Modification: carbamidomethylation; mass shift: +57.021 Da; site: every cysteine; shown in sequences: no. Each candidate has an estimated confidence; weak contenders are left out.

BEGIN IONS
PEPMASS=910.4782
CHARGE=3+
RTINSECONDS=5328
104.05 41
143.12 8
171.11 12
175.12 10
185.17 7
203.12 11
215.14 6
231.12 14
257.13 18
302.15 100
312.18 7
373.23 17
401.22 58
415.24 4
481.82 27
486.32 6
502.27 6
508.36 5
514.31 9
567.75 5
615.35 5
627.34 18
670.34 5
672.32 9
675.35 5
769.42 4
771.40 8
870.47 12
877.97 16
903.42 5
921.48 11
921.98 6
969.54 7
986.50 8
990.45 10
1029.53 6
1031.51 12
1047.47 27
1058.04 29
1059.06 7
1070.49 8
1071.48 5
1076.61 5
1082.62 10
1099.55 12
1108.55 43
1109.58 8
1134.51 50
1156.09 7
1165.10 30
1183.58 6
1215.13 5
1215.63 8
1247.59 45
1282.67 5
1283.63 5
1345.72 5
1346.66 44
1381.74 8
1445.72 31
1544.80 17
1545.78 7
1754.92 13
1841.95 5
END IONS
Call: GLMVITGSESPIVVVLSGSM[+15.9949]EPAFHR
Chance of being right: 0.99
PTMs: oxidation on M20; Matched intensity: 78%; Bonds covered: 19 of 25; Source protein: Signal peptidase complex catalytic subunit SEC11A (SEC11A, P67812); Protein positions: 38-63; Protein's organism: Homo sapiens; Neutral mass: 2728.413 Da
What each peak is:
104.05: imm(M)
143.12: a2
171.11: b2
175.12: y1
203.12: internal MV-CO
215.14: internal IT
231.12: internal MV
257.13: y4-NH3++
302.15: b3
312.18: y2
373.23: a4
401.22: b4
514.31: b5
567.75: y10++
615.35: b6
627.34: y5
877.97: y16++
903.42: y7
921.48: y17++
990.45: y8
1029.53: y19++
1047.47: y9
1058.04: y20++
1099.55: y21-H2O++
1108.55: y21++
1134.51: y10
1156.09: y22-H2O++
1165.10: y22++
1183.58: y11-CH4SO
1247.59: y11
1346.66: y12
1381.74: y13-CH4SO
1445.72: y13
1544.80: y14
1754.92: y16
1841.95: y17

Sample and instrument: In terms of species, the sample is from Homo sapiens. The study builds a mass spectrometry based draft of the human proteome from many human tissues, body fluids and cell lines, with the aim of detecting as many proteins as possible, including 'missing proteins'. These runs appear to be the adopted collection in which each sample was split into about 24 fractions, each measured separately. The digest was prepared with trypsin. Peptides were fragmented with HCD.